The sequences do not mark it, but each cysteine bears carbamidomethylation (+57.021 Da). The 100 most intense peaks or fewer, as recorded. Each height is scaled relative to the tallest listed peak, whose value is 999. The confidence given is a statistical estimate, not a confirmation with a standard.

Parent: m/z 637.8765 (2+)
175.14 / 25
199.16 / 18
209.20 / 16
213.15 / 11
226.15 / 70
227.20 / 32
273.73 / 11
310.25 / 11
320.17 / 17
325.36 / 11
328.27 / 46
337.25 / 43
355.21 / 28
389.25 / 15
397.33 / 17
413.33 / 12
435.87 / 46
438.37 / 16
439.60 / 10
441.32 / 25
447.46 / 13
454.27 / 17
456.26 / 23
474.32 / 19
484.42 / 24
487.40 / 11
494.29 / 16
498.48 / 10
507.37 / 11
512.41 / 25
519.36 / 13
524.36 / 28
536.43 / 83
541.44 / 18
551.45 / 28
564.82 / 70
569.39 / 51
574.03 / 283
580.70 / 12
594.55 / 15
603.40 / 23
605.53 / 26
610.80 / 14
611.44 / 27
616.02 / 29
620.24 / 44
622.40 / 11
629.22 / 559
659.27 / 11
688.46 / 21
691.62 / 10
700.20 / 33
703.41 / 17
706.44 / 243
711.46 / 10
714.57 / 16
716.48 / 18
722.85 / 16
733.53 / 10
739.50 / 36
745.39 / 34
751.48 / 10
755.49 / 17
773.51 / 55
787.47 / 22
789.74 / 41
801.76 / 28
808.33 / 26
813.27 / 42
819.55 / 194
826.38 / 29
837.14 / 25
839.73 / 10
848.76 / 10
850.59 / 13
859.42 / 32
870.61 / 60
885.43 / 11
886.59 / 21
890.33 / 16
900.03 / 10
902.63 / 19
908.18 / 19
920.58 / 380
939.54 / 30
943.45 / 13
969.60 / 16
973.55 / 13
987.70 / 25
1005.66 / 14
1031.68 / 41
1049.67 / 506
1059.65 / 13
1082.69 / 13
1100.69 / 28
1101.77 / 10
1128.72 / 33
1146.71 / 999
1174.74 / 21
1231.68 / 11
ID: KPETLAVFTLR 0.99
Mods: none | Calculated mass: 1273.7394 Da | Precursor mass error: -0.8 ppm | Bonds covered: 9 of 10 | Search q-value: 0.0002 | Measured neutral mass: 1273.738 Da
Marked peaks: y1+ +R at 175.14, y4+ +FTL at 536.43, y6+ +AV at 706.44, y7+ +L at 819.55, y8+ +T at 920.58, y9+ +E at 1049.67, y10+ +P at 1146.71, y10++ at 574.03, b2+ +KP at 226.15, b3+ +E at 355.21, b4+ +T at 456.26, b5+ +L at 569.39, b7+ +AV at 739.50, b8+ +F at 886.59, b9+ +T at 987.70, b10+ +L at 1100.69, y6-H2O+ at 688.46, y9-H2O+ at 1031.68, y10-H2O+ at 1128.72, b3-H2O+ at 337.25, b5-H2O+ at 551.45, precursor-H2O++ at 629.22, b10+ isotope at 1101.77

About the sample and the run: The sample: run type: fraction series; organism: Candidatus Nanohaloarchaeum antarcticus with Halorubrum lacusprofundi (enrichment co-culture); material: cells (whole cell protein extract); extract: SDS-PAGE gel slice, in-gel trypsin digest; fraction: gel slice 52-95 kDa. Digestion enzyme: trypsin. The spectra were recorded on Orbitrap Fusion Lumos. The fragment scans are low resolution (about ±0.5 m/z).